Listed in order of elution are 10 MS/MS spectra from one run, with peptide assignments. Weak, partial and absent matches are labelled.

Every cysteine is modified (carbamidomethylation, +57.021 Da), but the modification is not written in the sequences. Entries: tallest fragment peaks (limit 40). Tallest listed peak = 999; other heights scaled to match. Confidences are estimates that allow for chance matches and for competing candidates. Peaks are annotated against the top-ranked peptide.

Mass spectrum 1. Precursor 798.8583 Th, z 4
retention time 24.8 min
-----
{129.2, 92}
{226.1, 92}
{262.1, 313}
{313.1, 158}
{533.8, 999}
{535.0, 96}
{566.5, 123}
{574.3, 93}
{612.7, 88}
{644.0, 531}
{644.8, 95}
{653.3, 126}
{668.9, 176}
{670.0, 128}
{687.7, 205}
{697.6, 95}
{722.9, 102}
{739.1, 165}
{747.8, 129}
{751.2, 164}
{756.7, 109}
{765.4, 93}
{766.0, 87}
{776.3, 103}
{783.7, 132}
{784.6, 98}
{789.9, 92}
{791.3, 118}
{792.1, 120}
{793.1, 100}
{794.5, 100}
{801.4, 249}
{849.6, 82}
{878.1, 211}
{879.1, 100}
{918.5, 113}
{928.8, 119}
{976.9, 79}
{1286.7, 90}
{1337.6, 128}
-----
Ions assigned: {"262.1": "y(2)+", "918.5": "y(8)+", "1286.7": "y(12)+", "644.0": "y(12)++", "687.7": "y(13)++", "722.9": "y(14)++", "849.6": "y(17)++", "878.1": "y(18)++", "928.8": "y(19)++", "776.3": "b(8)+", "668.9": "b(15)++", "747.8": "b(17)++", "226.1": "b(3)-H2O+", "739.1": "b(17)-H2O++", "794.5": "prec-H2O++++"}
Plausible peptides:
* GDAM[Oxidation]KAGEMGGGSGNTGVPGASPAAEGNKNQDSR via the M+1 peak [40%]
* GDAMKAGEM[Oxidation]GGGSGNTGVPGASPAAEGNKNQDSR via the M+1 peak [25%]
* GDSMKAGEMGGGSGNTGVPGASPAAEGNKNQDSR via the M+1 peak [25%]

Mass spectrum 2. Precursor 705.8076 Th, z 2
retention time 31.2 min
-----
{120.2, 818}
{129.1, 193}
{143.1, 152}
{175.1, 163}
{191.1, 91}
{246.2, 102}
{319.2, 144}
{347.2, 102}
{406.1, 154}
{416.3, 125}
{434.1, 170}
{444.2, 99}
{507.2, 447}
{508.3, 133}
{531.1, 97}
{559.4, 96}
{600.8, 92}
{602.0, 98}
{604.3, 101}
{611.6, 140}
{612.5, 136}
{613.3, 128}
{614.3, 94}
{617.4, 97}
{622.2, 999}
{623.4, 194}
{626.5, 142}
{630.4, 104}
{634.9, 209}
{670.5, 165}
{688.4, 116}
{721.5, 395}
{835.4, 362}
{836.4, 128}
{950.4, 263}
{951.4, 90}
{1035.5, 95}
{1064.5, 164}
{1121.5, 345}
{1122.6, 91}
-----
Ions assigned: {"175.1": "y(1)+", "246.2": "y(2)+", "406.1": "y(3)+", "507.2": "y(4)+", "622.2": "y(5)+", "721.5": "y(6)+", "835.4": "y(7)+", "950.4": "y(8)+", "1064.5": "y(9)+", "1121.5": "y(10)+", "634.9": "y(11)++", "670.5": "y(12)++", "143.1": "b(2)+", "347.2": "b(4)+", "604.3": "y(5)-H2O+", "444.2": "b(5)-NH3+", "319.2": "a(4)+", "120.2": "immonium F", "508.3": "y(4)+ iso1", "623.4": "y(5)+ iso1", "836.4": "y(7)+ iso1", "951.4": "y(8)+ iso1", "1122.6": "y(10)+ iso1"}
Plausible peptides:
* AAFGNN[Deamidated]NVDTCAR [55%]
* AAFGNNN[Deamidated]VDTCAR [40%]
Localization is not certain.

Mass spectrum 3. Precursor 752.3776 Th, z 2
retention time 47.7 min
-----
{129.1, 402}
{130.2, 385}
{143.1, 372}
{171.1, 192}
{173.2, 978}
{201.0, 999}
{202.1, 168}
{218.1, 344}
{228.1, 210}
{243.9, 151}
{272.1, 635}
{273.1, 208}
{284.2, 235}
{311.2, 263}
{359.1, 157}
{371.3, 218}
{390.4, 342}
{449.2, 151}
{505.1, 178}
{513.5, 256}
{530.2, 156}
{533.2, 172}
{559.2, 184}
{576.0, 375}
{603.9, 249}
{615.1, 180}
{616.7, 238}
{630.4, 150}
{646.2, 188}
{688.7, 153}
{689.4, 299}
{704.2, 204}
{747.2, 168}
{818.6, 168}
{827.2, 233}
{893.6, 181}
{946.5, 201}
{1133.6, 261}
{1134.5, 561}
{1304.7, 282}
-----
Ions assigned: {"218.1": "y(2)+", "390.4": "y(4)+", "505.1": "y(5)+", "576.0": "y(6)+", "689.4": "y(7)+", "1133.6": "y(11)+", "616.7": "y(12)++", "201.0": "b(2)+", "272.1": "b(3)+", "371.3": "b(4)+", "129.1": "y(1)-H2O+", "173.2": "a(2)+", "559.2": "b(6)+ or y(6)-NH3+"}
Plausible peptides:
* TVAVGMQQIAN[Deamidated]GDAK [99%]
Elemental formula: C62H106N18O23S
Theoretical neutral mass: 1502.7399 Da
Error: +0.5 ppm
Explained intensity: 48%
Order taken from the database: T1-V2, G5-Q8, G12-D13, A14-K15

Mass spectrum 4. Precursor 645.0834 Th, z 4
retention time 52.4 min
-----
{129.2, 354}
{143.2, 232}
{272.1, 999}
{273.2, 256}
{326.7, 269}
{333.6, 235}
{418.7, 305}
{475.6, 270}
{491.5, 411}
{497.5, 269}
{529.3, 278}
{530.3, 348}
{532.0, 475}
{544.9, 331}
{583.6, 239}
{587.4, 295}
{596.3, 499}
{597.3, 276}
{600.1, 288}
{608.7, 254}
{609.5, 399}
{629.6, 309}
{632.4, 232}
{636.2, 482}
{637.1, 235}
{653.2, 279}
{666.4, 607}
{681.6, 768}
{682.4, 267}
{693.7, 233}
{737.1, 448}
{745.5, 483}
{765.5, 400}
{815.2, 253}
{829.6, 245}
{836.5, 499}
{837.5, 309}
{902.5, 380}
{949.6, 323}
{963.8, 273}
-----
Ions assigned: {"272.1": "y(2)+", "529.3": "y(5)+", "666.4": "y(6)+", "333.6": "y(6)++", "765.5": "y(7)+", "836.5": "y(8)+", "949.6": "y(9)+", "475.6": "y(9)++", "532.0": "y(10)++", "653.2": "y(12)++", "681.6": "y(13)++", "745.5": "y(14)++", "497.5": "y(14)+++", "963.8": "y(18)++", "326.7": "b(6)++", "902.5": "b(8)+", "544.9": "b(10)++", "693.7": "b(13)++", "815.2": "b(15)++", "829.6": "y(16)-H2O++", "837.5": "y(8)+ iso1"}
Plausible peptides:
* LKGHTN[Deamidated]SYGEQGIELLAVHAGEPR [85%]
* anything else [15%]
Elemental formula: C112H177N33O37
Theoretical neutral mass: 2576.2983 Da
Error: +2.4 ppm
Explained intensity: 57%
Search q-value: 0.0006
Order taken from the database: L1-N6, S7-Y8, G9-E10, A20-E22, P23-R24

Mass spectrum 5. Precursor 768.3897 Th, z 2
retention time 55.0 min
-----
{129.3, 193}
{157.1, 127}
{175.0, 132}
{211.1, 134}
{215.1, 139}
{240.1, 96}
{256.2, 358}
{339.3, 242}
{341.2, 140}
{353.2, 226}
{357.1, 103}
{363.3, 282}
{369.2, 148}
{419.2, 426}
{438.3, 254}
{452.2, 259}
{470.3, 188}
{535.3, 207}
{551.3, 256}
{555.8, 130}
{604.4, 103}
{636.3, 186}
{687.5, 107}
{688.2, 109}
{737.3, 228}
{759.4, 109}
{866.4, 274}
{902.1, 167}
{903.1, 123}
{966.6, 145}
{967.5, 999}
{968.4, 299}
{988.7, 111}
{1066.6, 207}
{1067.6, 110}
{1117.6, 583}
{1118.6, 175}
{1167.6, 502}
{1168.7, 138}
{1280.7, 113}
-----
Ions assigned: {"363.3": "y(3)+", "535.3": "y(5)+", "636.3": "y(6)+", "737.3": "y(7)+", "866.4": "y(8)+", "967.5": "y(9)+", "1066.6": "y(10)+", "1167.6": "y(11)+", "1280.7": "y(12)+", "157.1": "b(2)+", "256.2": "b(3)+", "470.3": "b(5)+", "452.2": "b(5)-H2O+", "551.3": "b(6)-H2O+", "341.2": "a(4)+", "369.2": "b(4)+ or y(7)++", "759.4": "prec-H2O++", "968.4": "y(9)+ iso1", "1067.6": "y(10)+ iso1", "1168.7": "y(11)+ iso1"}
Plausible peptides:
* VGVITVTETTGN[Deamidated]GMR [98%]
Elemental formula: C63H110N18O24S
Theoretical neutral mass: 1534.7661 Da
Error: -0.8 ppm
Explained intensity: 58%
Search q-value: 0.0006
Source protein: ATP synthase epsilon chain (atpC, A0A1S1P610)
Order taken from the database: V1-G2, G11-N12, G13-R15

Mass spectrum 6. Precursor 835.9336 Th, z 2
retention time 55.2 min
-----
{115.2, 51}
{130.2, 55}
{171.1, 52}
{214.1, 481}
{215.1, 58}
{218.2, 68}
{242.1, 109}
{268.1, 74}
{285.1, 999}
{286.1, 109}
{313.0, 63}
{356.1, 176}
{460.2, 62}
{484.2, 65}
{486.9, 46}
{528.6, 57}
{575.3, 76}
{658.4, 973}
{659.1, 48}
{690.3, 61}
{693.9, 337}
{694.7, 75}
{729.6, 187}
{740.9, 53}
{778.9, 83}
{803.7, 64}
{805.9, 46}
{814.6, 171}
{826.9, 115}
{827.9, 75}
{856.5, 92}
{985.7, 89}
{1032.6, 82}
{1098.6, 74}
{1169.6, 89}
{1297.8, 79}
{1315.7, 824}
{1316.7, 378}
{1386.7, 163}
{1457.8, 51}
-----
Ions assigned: {"218.2": "y(2)+", "460.2": "y(4)+", "575.3": "y(5)+", "690.3": "y(6)+", "1032.6": "y(9)+", "1315.7": "y(12)+", "658.4": "y(12)++", "1386.7": "y(13)+", "693.9": "y(13)++", "1457.8": "y(14)+", "729.6": "y(14)++", "778.9": "y(15)++", "115.2": "b(1)+", "214.1": "b(2)+", "285.1": "b(3)+", "356.1": "b(4)+", "130.2": "y(1)-NH3+", "826.9": "prec-H2O++", "1316.7": "y(12)+ iso1"}
Plausible peptides:
* [Carbamyl]-AVAAPGETKIDDELAK [90%]
Elemental formula: C71H119N19O27
Theoretical neutral mass: 1669.8523 Da
Error: +0.2 ppm
Explained intensity: 77%
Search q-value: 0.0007
Source protein: Trigger factor (tig, A9W5F4)
Order taken from the database: P5-E7, T8-I10, E13-L14, A15-K16

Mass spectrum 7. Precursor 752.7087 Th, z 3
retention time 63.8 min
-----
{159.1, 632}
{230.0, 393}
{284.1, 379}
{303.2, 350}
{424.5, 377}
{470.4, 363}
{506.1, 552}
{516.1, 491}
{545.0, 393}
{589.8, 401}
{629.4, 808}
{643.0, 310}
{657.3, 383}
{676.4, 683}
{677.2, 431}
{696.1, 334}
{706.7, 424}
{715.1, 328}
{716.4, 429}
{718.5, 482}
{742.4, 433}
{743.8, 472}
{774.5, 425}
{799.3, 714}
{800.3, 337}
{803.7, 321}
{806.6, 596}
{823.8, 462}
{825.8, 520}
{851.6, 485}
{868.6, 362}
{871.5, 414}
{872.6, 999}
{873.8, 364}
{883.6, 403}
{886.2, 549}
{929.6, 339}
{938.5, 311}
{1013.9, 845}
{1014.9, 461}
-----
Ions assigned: {"303.2": "y(3)+", "629.4": "y(6)+", "742.4": "y(7)+", "799.3": "y(8)+", "743.8": "y(16)++", "883.6": "b(10)+", "800.3": "y(8)+ iso1"}
Plausible peptides:
* VATAEPISGGMASNVAGLNPDAGR via the M+1 peak [85%]
* anything else [15%]
Elemental formula: C93H155N29O34S
Theoretical neutral mass: 2254.1012 Da
Explained intensity: 19%
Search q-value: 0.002
Source protein: M23ase beta-sheet core domain-containing protein (TK0001_1208, A0A2N9AKW4)
Order taken from the database: V1-S8, M11-A16, N19-D21, A22-R24

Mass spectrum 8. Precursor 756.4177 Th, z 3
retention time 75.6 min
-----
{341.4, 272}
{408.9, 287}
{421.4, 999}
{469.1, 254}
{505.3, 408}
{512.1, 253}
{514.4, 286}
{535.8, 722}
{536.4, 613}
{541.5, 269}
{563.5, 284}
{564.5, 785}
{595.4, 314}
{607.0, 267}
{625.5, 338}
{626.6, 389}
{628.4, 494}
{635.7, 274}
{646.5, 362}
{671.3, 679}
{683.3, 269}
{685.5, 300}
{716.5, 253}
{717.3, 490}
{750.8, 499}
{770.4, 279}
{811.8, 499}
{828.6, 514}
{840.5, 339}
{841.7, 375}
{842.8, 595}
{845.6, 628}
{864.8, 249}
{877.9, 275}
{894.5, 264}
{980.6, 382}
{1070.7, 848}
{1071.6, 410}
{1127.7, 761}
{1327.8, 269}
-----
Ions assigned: {"646.5": "y(5)+", "717.3": "y(6)+", "845.6": "y(7)+", "1070.7": "y(9)+", "1127.7": "y(10)+", "564.5": "y(10)++", "1327.8": "y(12)+", "671.3": "b(6)+", "770.4": "b(7)+", "841.7": "b(8)+", "421.4": "b(8)++", "514.4": "b(10)++", "811.8": "b(16)++", "541.5": "b(5)-NH3+", "750.8": "prec-H2O+++", "1071.6": "y(9)+ iso1"}
Plausible peptides:
* [Carbamyl]-GKVTEIVAVSIGPQQAQETLR [80%]
* anything else [20%]

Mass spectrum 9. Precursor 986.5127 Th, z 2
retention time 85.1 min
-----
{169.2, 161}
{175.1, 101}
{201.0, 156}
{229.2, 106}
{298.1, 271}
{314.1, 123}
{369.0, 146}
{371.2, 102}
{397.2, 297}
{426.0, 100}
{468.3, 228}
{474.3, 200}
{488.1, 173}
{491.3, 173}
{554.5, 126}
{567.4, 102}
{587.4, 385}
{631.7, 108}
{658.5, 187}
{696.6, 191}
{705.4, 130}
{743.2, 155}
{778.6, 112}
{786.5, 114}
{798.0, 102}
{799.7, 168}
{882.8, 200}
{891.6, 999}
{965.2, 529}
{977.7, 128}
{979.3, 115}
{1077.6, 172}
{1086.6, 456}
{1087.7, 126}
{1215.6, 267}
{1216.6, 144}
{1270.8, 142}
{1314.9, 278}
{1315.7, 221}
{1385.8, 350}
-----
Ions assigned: {"175.1": "y(1)+", "474.3": "y(4)+", "799.7": "y(7)+", "1086.6": "y(10)+", "1215.6": "y(11)+", "1314.9": "y(12)+", "1385.8": "y(13)+", "743.2": "y(14)++", "891.6": "y(17)++", "488.1": "b(4)+", "658.5": "b(6)+", "587.4": "y(5)+ or b(5)+", "977.7": "prec-H2O++", "1087.7": "y(10)+ iso1", "1216.6": "y(11)+ iso1", "1315.7": "y(12)+ iso1"}
Plausible peptides:
* [Carbamyl]-FPAEVAVEGDDIVINGKR [85%]
* anything else [15%]
Elemental formula: C86H138N24O29
Theoretical neutral mass: 1971.0062 Da
Error: +2.4 ppm
Explained intensity: 52%
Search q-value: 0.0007
Order taken from the database: P2-E4, G9-D11, I12-I14, N15-K17

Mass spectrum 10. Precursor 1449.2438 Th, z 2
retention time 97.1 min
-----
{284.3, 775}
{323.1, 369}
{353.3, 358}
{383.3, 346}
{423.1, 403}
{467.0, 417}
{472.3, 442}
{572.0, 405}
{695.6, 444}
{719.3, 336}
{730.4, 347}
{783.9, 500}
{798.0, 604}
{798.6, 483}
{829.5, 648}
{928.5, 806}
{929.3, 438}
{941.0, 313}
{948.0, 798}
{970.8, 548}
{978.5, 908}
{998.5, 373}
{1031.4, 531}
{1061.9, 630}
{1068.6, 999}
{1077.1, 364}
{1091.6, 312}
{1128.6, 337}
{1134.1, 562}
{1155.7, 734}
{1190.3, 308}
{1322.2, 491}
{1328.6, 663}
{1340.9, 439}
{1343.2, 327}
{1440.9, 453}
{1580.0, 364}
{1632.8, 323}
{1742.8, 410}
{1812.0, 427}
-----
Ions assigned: nothing assigned
Plausible peptides: no peptide assigned

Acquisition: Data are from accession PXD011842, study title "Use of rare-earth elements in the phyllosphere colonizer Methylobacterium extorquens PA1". Taxon: Methylorubrum extorquens PA1. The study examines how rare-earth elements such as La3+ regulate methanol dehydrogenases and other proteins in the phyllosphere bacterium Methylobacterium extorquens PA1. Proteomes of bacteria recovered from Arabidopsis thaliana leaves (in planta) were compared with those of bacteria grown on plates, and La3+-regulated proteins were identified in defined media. Sample details: strain: PA1; material: bacterial cells. enzyme=trypsin. Spectra were recorded on Orbitrap Fusion using HCD fragmentation. Fragment masses are of low resolution, good to about 0.5 m/z.